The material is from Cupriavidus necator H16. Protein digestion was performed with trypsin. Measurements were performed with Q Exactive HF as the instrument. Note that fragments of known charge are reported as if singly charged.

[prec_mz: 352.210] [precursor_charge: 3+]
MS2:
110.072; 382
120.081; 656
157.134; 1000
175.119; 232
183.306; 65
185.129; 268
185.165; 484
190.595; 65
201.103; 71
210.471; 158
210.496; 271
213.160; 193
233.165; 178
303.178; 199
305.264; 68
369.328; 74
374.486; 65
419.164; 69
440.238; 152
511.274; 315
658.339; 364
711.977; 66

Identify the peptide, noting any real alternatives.
* ALVLFAHGAR - 0.99

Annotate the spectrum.
m/z 110.072: imm(H)
m/z 120.081: imm(F)
m/z 157.134: a(2)
m/z 175.119: y(1)
m/z 185.129: b(2)
m/z 185.165: int. LV-28
m/z 213.160: int. LV
m/z 303.178: y(3)
m/z 440.238: y(4)
m/z 511.274: y(5)
m/z 658.339: y(6)